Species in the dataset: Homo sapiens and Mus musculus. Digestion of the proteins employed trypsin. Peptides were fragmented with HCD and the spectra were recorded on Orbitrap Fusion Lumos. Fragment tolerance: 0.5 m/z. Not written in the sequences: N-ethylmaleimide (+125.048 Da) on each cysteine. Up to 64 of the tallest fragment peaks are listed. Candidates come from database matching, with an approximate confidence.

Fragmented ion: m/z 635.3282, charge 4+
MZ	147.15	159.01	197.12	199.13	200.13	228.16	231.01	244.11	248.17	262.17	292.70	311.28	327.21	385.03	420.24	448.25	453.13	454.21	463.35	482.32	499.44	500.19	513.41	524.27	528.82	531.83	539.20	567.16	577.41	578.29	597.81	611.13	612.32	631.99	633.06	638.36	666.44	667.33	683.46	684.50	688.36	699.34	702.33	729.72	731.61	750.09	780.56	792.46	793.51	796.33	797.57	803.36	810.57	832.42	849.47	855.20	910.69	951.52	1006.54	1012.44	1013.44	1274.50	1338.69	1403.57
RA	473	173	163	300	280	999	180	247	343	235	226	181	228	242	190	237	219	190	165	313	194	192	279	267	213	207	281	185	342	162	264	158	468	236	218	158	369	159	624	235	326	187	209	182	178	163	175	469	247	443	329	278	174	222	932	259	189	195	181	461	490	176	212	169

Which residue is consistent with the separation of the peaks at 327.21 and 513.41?
The spacing comes out at 186.20. That corresponds to tryptophan (W), residue mass 186.08.

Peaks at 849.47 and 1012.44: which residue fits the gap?
gap=162.97; residue=tyrosine (Y); residue mass=163.06

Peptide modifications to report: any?
Yes; oxidation on M13.

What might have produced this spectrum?
1) LNVWVALLNLENM[+15.9949]YGSQESLTK: near certain

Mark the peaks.
y1 = 147.15 | y2 = 248.17 | y4 = 448.25 | y5 = 577.41 | y7 = 792.46 | y8 = 849.47 | y9 = 1012.44 | y18²⁺ = 1013.44 | b2 = 228.16 | b3 = 327.21 | b4 = 513.41 | b5 = 612.32 | b6 = 683.46 | y6-NH3 = 688.36 | y8-NH3 = 832.42 | b6-NH3 = 666.44 | b9-NH3 = 1006.54 | Imm-W = 159.01 | y5 iso1 = 578.29 | b6-NH3 iso1 = 667.33 | b6 iso1 = 684.50 | y7 iso1 = 793.51